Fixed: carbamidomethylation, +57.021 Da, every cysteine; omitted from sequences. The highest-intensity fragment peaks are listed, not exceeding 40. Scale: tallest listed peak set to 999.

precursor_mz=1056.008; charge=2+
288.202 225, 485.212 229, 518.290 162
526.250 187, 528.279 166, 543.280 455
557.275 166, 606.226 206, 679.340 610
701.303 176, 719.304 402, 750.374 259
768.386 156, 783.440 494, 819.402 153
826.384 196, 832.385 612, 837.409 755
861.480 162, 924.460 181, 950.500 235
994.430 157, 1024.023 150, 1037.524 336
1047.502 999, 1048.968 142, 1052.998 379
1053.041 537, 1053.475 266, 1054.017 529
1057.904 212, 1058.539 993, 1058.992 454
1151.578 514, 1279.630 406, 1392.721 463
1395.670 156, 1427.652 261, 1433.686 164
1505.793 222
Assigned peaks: 288.202 y2; 606.226 b6; 679.340 y5; 701.303 b7-H2O; 719.304 b7; 750.374 y6; 768.386 b8-CH4SO; 819.402 y7-H2O; 832.385 b8; 837.409 y7; 950.500 y8; 1037.524 y9; 1047.502 prec-NH3²⁺; 1151.578 y10; 1279.630 y11; 1392.721 y12; 1505.793 y13
Hits:
1. GGM(ox)SQEIIQNSLSAFEDIR (firm, 99%)
Cleavages seen: 10 of 18
Observed mass: 2110.001 Da
Order not shown by the fragments: G1-E6, F15-D17, I18-R19

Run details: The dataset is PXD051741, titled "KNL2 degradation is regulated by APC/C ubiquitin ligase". Derived from Arabidopsis thaliana. Experimental condition: extract: IgG bead affinity purification, in-gel tryptic digest. Proteolysis was carried out with trypsin. For these measurements the instrument was maXis.